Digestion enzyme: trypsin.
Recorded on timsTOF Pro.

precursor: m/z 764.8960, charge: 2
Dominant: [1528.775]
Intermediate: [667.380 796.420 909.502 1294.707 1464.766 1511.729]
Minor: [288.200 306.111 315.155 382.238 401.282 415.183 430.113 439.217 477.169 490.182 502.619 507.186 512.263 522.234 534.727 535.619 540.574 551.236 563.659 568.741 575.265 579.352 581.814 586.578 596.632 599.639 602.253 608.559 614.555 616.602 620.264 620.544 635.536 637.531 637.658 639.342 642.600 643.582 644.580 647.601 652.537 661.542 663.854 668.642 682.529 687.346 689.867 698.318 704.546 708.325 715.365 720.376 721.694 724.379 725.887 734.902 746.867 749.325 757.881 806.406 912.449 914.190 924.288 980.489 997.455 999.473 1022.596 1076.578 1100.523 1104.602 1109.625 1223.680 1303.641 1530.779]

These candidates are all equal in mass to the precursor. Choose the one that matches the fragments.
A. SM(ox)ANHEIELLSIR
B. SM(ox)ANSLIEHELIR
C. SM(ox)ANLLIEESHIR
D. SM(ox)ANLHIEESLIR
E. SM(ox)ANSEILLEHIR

Candidate B, SM(ox)ANSLIEHELIR.

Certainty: very strong
Peak labels: 288.200 -> y(2), 306.111 -> b(3), 401.282 -> y(3), 507.186 -> b(5), 602.253 -> b(6)-H2O, 620.264 -> b(6), 639.342 -> y(11)-NH3²⁺, 667.380 -> y(5), 796.420 -> y(6), 909.502 -> y(7), 999.473 -> b(9), 1022.596 -> y(8), 1109.625 -> y(9), 1223.680 -> y(10), 1294.707 -> y(11), 1528.775 -> p